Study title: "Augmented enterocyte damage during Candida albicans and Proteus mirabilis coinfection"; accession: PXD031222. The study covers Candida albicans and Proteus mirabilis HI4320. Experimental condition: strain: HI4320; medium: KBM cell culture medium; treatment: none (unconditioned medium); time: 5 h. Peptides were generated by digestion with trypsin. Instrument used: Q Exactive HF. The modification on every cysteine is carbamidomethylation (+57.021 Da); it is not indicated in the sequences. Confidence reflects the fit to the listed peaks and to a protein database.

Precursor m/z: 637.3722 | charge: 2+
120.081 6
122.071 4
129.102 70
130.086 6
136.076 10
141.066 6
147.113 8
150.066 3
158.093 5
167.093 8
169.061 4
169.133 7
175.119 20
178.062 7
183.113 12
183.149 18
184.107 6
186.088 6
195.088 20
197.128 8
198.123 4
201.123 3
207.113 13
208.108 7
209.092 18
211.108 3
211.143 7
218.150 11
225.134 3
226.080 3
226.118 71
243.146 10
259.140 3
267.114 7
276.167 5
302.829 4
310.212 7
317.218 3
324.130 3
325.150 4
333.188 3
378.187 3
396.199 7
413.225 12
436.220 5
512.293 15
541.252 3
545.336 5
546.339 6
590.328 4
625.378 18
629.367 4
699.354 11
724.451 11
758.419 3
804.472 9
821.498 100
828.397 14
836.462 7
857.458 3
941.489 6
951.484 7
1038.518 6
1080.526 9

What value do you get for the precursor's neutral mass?
Evaluating 2 × (m/z − 1.00728) gives 1272.730 Da.

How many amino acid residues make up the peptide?
Its length is 11 residues.

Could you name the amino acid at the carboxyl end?
That is arginine (R).

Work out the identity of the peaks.
175.12 = y(1), 276.17 = y(2), 413.23 = y(3), 512.29 = y(4), 625.38 = y(5), 724.45 = y(6), 821.50 = y(7), 211.11 = b(2), 325.15 = b(3), 158.09 = y(1)-NH3, 259.14 = y(2)-NH3, 396.20 = y(3)-NH3, 804.47 = y(7)-NH3, 436.22 = b(4)-NH3, 183.11 = a(2), 310.21 = internal PVI, 546.34 = internal PVIVH

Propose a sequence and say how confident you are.
[-17.0265]-QVNKPVIVHTR
Certainty: 0.99
Probable co-eluting peptide: GHEDYQIVGTR, 2+, precursor 637.81. Ions: 195.09 = b(2), 324.13 = b(3), 333.19 = y(3), 836.46 = y(7), 951.48 = y(8), 1080.53 = y(9)